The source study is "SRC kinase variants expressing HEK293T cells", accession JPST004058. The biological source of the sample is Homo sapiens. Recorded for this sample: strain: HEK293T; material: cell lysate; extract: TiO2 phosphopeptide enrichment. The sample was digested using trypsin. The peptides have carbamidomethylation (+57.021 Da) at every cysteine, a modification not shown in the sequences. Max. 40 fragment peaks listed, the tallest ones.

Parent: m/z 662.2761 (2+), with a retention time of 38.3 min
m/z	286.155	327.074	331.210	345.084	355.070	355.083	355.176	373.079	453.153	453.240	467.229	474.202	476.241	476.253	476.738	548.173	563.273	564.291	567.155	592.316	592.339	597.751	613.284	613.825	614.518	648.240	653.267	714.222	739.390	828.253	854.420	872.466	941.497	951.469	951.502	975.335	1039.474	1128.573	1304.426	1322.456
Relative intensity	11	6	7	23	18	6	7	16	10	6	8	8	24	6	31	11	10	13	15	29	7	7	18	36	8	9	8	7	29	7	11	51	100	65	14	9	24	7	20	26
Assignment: EY(ph)PDFNFVGR
Est. probability: 99%
Next best: none close
PTMs: phosphorylation on Y2
Chemical formula: C58H79N14O20P
Monoisotopic mass: 1322.5333 Da
Error: +3.3 ppm
Bond coverage: 6 of 9
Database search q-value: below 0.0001
Identified fragments: 951.47: y8, 739.39: y6, 592.32: y5, 476.24: y8(2+), 345.08: a2, 613.28: precursor-H3PO4(2+), 355.07: b2-H2O, 373.08: b2, 567.16: b4-H2O, 854.42: y7, 975.34: b7-H2O, 467.23: y8-H2O(2+), 474.20: int PDFN, 653.27: precursor-H2O(2+), 597.75: y9(2+), 828.25: b6-H2O, 714.22: b5-H2O, 331.21: y3